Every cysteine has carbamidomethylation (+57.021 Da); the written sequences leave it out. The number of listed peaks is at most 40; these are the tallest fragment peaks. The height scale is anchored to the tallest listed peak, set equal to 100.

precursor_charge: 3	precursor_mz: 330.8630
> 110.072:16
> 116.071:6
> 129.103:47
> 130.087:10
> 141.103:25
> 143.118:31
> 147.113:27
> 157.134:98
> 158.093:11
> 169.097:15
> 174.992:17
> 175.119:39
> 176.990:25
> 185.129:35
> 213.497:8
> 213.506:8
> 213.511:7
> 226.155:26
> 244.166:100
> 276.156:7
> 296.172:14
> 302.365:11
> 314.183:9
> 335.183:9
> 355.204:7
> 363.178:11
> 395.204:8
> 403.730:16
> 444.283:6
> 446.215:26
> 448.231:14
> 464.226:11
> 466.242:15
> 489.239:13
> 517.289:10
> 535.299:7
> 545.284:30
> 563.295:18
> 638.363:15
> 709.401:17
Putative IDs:
1) LAPAGHTVPK, confident
Elemental formula: C45H75N13O12 | Cleavages seen: 6 of 9 | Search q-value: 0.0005 | Precursor neutral mass: 989.567 Da | Peptide ends: one end was not made by the enzyme | Order not fixed by the main ion series: L1-A2, G5-H6, T7-V8
Matched peaks:
* 147.113 = y1
* 244.166 = y2
* 444.283 = y4
* 638.363 = y6
* 709.401 = y7
* 355.204 = y7^2
* 403.730 = y8^2
* 185.129 = b2
* 129.103 = y1-H2O
* 130.087 = y1-NH3
* 226.155 = y2-H2O
* 157.134 = a2
* 141.103 = int. AP-CO
* 169.097 = int. AP
* 363.178 = int. PAGH
* 395.204 = int. GHTV
* 464.226 = int. PAGHT
* 563.295 = int. PAGHTV
* 110.072 = imm. H

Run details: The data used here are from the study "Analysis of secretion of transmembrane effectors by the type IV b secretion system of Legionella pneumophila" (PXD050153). The biological material was derived from Legionella pneumophila. The protease used was trypsin. The mass spectrometer used was Q Exactive, with HCD as the fragmentation method.